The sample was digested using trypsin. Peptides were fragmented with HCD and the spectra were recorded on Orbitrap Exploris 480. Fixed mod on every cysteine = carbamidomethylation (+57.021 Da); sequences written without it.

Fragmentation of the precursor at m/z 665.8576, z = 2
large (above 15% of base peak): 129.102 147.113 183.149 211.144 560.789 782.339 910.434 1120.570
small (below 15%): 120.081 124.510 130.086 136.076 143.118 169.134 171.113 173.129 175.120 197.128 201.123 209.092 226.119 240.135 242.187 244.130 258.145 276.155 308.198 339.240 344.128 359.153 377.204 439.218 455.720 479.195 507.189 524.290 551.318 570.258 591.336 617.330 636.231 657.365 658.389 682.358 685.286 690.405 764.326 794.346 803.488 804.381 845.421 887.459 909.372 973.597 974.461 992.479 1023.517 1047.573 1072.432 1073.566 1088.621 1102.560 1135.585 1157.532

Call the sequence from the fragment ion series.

In neutral form, the 2+ precursor at m/z 665.8576 has a mass of 1329.701 Da.

From the C-terminus, the y series, with water plus one proton (19.018) as its origin:
y1 147.113: +128.095 = K
y2 276.155: +129.042 = E
y3 439.218: +163.063 = Y
y4 570.258: +131.040 = M
y5 685.286: +115.028 = D
y6 782.339: +97.053 = P
y7 910.434: +128.095 = K
y8 1023.517: +113.083 = L/I
y9 1120.570: +97.053 = P
Delta mass, final y ion to intact peptide (MH+): 210.14 = possibly L/I + P

Here is the b series, read from the N-terminus and starting from a proton (1.007):
b2 211.144: +210.137 = possibly L/I + P
b3 308.198: +97.054 = P

Partial sequence: <210.137>PLKPDMYEK. Mass does not tell L from I, so L stands for either.

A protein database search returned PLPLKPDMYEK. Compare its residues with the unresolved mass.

210.137 = PL (calculated 210.137)
The whole peptide comes to 1329.700 Da, against 1329.701 measured.

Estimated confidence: 99%
Explained peaks:
- y1-H2O, 129.102
- y1-NH3, 130.086
- Y immonium, 136.076
- y1, 147.113
- a2, 183.149
- b2, 211.144
- internal-LK, 242.187
- y2-H2O, 258.145
- y2, 276.155
- b3, 308.198
- internal-PLK, 339.240
- internal-PDM, 344.128
- y3, 439.218
- y7++, 455.720
- internal-PDMY, 507.189
- internal-PLKPD, 551.318
- y9++, 560.789
- y4, 570.258
- y10++, 617.330
- internal-PDMYE, 636.231
- internal-PLKPDM, 682.358
- y5, 685.286
- y6-H2O, 764.326
- y6, 782.339
- y7, 910.434
- y8, 1023.517
- y9-H2O, 1102.560
- y9, 1120.570